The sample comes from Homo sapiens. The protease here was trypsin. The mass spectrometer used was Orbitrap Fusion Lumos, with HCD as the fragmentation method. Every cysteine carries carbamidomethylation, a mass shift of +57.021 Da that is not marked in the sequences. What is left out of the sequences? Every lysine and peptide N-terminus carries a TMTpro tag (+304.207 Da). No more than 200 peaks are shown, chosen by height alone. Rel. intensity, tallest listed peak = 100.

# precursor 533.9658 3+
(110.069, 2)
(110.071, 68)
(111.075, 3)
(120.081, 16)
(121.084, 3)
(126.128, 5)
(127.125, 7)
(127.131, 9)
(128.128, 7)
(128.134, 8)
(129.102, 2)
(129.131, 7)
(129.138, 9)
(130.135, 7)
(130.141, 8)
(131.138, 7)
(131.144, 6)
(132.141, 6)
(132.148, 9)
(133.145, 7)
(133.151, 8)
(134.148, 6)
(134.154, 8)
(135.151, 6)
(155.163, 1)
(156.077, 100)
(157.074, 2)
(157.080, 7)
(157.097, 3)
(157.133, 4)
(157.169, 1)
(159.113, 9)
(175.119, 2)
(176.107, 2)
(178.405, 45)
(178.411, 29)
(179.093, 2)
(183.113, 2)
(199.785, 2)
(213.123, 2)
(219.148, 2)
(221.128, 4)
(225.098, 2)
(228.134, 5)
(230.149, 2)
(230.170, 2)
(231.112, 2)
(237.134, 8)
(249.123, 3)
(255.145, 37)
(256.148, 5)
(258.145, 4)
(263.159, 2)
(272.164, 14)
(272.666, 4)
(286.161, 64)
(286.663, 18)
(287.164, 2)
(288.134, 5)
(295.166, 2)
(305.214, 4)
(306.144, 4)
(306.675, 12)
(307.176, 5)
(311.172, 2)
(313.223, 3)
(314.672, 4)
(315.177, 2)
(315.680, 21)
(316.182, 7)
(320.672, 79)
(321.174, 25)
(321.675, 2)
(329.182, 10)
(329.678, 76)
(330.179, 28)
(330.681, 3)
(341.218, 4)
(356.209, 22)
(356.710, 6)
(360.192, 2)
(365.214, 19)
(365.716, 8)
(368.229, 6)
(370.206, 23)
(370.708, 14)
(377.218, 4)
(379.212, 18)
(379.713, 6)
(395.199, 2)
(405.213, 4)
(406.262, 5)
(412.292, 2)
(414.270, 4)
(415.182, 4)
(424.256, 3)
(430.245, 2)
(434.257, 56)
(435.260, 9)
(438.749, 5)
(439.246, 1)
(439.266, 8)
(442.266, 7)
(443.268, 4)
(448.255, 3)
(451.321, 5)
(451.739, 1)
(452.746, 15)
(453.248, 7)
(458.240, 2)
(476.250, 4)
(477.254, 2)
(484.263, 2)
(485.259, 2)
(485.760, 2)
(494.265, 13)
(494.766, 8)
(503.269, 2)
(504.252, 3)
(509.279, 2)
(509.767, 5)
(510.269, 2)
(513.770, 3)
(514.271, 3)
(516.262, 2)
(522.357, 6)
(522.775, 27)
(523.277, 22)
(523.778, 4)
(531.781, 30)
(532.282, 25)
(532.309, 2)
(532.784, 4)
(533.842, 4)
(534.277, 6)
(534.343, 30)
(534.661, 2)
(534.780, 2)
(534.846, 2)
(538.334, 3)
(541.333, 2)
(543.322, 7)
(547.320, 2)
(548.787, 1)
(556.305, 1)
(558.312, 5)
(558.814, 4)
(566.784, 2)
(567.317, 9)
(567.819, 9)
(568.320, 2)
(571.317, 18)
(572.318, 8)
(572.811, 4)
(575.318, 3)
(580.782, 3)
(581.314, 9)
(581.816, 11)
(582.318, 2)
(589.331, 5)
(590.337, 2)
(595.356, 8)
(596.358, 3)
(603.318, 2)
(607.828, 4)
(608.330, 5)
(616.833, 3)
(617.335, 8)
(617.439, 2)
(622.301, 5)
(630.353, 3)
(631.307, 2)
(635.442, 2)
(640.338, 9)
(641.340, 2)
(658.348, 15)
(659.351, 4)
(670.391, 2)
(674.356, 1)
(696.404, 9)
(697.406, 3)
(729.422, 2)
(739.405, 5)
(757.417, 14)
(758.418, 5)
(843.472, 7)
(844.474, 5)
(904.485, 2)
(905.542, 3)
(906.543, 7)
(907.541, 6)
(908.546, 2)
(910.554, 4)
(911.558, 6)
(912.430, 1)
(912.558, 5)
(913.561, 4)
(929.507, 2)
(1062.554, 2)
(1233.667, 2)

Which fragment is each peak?
Imm-H (110.071); Imm-H+i (111.075); Imm-F (120.081); Imm-F+i (121.084); reporter ion (126.128); reporter ion (127.125); reporter ion (127.131); reporter ion (128.128); reporter ion (128.134); internal GV-CO (129.102); reporter ion (129.131); reporter ion (129.138); reporter ion (130.135); reporter ion (130.141); reporter ion (131.138); reporter ion (131.144); reporter ion (132.141); reporter ion (132.148); reporter ion (133.145); reporter ion (133.151); reporter ion (134.148); reporter ion (134.154); reporter ion (135.151); y(1) (156.077); y(1)+i (157.080); internal GV (157.097); internal FT-CO (221.128); internal HS (225.098); internal GVA (228.134); internal FT-H2O (231.112); y(2)-H2O (237.134); internal FT (249.123); y(2) (255.145); y(2)+i (256.148); internal TGV (258.145); b(2)^2 (286.161); b(2)^2+i (286.663); b(2)^2+2i (287.164); internal FTG-H2O (288.134); cleaved tag (305.214); internal FTG (306.144); b(3)-H2O^2 (320.672); b(3)-H2O^2+i (321.174); b(3)-H2O^2+2i (321.675); internal TGVA (329.182); b(3)^2 (329.678); b(3)^2+i (330.179); b(3)^2+2i (330.681); internal GVAI (341.218); y(3) (368.229); b(4)-H2O^2 (370.206); b(4)-H2O^2+i (370.708); b(4)^2 (379.212); b(4)^2+i (379.713); internal VFTG (405.213); a(1) (406.262); b(1) (434.257); b(1)+i (435.260); y(4) (439.266); b(5)^2 (452.746); b(5)^2+i (453.248); b(6)-H2O^2 (494.265); b(6)-H2O^2+i (494.766); b(6)^2 (503.269); b(7)-H2O^2 (522.775); b(7)-H2O^2+i (523.277); b(7)-H2O^2+2i (523.778); b(7)^2 (531.781); b(7)^2+i (532.282); b(7)^2+2i (532.784); y(5) (538.334); a(2) (543.322); b(2) (571.317); b(2)+i (572.318); b(8)^2 (581.314); b(8)^2+i (581.816); b(8)^2+2i (582.318); y(6) (595.356); y(6)+i (596.358); b(9)-H2O^2 (607.828); b(9)^2 (616.833); a(3) (630.353); b(3)-H2O (640.338); b(3)-H2O+i (641.340); b(3) (658.348); b(3)+i (659.351); y(7) (696.404); y(7)+i (697.406); a(4) (729.422); b(4)-H2O (739.405); b(4) (757.417); b(4)+i (758.418); y(8) (843.472); y(8)+i (844.474); b(5) (904.485); b(7) (1062.554)

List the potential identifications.
EHSVFTGVAIVH
Confidence: 99%
Lower-ranked matches: n/a

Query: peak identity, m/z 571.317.
Ion b(2) is the peak at m/z 571.317: the first 2 residues (EH), charge 1+.

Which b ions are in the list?
b1, b2, b3, b4, b5, b6, b7, b8 and b9.

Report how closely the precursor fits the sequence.
The m/z should be 533.9653 in theory, so the error is +0.9 ppm.

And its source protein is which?
Probable bifunctional dTTP/UTP pyrophosphatase/methyltransferase protein (ASMTL, O95671), residues 118 to 129.